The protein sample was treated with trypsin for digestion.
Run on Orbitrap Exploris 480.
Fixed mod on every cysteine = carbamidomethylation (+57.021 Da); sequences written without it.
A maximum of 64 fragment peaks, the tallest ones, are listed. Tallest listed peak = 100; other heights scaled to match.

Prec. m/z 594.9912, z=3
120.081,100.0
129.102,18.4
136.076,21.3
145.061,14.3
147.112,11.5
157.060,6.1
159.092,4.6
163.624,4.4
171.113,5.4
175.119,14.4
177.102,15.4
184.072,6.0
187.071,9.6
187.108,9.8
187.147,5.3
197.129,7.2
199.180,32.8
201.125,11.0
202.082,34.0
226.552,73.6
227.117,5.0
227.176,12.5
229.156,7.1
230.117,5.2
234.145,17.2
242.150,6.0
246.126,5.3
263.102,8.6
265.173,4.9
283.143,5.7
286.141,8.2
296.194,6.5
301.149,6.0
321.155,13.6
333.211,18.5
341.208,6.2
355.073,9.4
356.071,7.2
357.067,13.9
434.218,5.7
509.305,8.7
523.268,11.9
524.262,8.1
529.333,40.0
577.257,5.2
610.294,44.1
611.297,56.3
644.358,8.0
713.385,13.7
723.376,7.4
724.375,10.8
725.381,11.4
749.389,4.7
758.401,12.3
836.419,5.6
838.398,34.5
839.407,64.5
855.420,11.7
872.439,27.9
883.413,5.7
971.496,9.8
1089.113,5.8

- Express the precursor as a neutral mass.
  It comes to 1781.952 Da, via (m/z − 1.00728) × 3.

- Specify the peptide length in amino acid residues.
  17 amino acid residues.

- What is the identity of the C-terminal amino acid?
  It is lysine (K).

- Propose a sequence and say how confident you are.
  LINSVADVVNNDPVVSK
Probability correct: 99%
Runners-up: none close

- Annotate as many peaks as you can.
  529.333 y5 | 199.180 a2 | 872.439 y8 | 333.211 y3 | 129.102 y1-H2O | 234.145 y2 | 713.385 b7 | 227.176 b2 | 758.401 y7 | 855.420 y8-NH3 | 147.112 y1 | 509.305 b5-H2O | 286.141 int. VAD | 644.358 y6 | 296.194 int. PVV | 301.149 int. NSV | 265.173 y5++

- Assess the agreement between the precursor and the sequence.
  m/z calculated: 594.9914. Resulting error: -0.3 ppm.